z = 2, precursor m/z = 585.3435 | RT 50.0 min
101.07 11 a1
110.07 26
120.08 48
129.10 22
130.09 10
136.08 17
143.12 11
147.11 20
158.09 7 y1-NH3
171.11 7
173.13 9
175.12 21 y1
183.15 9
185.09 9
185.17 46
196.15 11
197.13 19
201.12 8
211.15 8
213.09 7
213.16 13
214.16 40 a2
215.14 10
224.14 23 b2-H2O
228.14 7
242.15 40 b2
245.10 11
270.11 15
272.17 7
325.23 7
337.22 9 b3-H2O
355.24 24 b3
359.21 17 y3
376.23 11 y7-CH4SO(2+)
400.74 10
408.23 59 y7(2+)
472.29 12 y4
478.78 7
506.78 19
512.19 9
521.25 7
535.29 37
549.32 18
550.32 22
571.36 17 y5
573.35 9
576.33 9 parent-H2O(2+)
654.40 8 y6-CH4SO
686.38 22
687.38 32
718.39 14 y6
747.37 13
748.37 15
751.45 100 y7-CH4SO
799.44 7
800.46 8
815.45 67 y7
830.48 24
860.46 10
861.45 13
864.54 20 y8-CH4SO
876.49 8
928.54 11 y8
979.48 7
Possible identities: {"QLLPM(+15.99)VLPSR": 0.99}
Elemental formula: C52H92N14O14S; Calculated mass: 1168.6638 Da; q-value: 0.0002

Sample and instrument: Sample species: Saccharomyces cerevisiae. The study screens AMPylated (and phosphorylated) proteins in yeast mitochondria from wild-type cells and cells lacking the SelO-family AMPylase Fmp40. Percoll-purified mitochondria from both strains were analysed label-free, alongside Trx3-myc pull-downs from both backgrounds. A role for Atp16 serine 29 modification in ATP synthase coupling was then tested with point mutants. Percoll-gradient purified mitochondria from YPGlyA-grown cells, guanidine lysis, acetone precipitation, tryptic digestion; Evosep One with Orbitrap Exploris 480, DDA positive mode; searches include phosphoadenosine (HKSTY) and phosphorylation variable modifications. Sample details: material: mitochondria; genotype: fmp40 deletion; method: Orbitrap Exploris 480, DDA positive mode. Proteins were digested with trypsin. The data were collected using HCD fragmentation.